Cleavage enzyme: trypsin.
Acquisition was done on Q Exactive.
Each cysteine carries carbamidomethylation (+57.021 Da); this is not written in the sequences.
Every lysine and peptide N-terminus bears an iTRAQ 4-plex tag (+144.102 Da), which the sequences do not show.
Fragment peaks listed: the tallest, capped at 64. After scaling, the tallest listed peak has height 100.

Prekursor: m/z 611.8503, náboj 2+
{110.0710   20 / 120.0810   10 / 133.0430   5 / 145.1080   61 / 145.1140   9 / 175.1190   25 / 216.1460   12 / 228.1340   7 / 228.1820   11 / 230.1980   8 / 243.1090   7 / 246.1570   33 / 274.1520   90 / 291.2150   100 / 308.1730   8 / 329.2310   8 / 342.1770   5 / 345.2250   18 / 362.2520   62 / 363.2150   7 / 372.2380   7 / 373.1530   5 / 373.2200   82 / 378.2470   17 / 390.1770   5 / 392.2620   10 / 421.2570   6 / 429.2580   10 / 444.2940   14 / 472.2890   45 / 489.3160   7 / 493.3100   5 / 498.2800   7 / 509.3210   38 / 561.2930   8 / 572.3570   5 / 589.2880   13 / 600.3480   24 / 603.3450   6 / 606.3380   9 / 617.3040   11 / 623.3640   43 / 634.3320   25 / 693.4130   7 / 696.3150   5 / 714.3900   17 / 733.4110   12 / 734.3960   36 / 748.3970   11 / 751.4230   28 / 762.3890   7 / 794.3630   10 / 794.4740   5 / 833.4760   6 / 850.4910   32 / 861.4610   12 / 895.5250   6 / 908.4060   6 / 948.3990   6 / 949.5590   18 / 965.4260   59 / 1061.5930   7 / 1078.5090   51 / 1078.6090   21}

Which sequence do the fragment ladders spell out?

The precursor ion (m/z 611.8503, charge 2+) has a neutral mass of 1221.686 Da.

From the C-terminus, the y series, with water plus one proton (19.018) as its origin:
y1 291.2150: +272.1972 = K(+144.10)
y2 362.2520: +71.0370 = A
y3 509.3210: +147.0690 = F
y4 623.3640: +114.0430 = N
y5 751.4230: +128.0590 = Q
y6 850.4910: +99.0680 = V
y7 949.5590: +99.0680 = V
Spacing between the final y ion and MH+: 273.13 = E with the terminal +144.10

Stepping through the b ions from the N-terminus, beginning from a proton (1.007):
b1 274.1520: +273.1447 = E with the terminal +144.10
b2 373.2200: +99.0680 = V
b3 472.2890: +99.0690 = V
b4 600.3480: +128.0590 = Q
b5 714.3900: +114.0420 = N
b6 861.4610: +147.0710 = F
What remains between the final b ion and the whole peptide (MH+, less water)? 343.22 = tentatively A + K(+144.10), order unknown

Matched peptide: EVVQNFAK. Calculated mass: 1221.696 Da.

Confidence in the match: fairly high
Assigned peaks: {"y1+": 291.2150, "b1+": 274.1520, "b2+": 373.2200, "y2+": 362.2520, "tag ion": 145.1080, "b3+": 472.2890, "y4+": 623.3640, "y3+": 509.3210, "y5-NH3+": 734.3960, "a1+": 246.1570, "y6+": 850.4910, "y5+": 751.4230, "b4+": 600.3480, "y7+": 949.5590, "a2+": 345.2250, "b5+": 714.3900, "a3+": 444.2940, "b6+": 861.4610, "immonium F": 120.0810, "y4-NH3+": 606.3380, "internal-QN": 243.1090, "internal-VQ": 228.1340, "parent-NH3++": 603.3450, "a4+": 572.3570, "internal-QNF": 390.1770, "internal-VQN": 342.1770}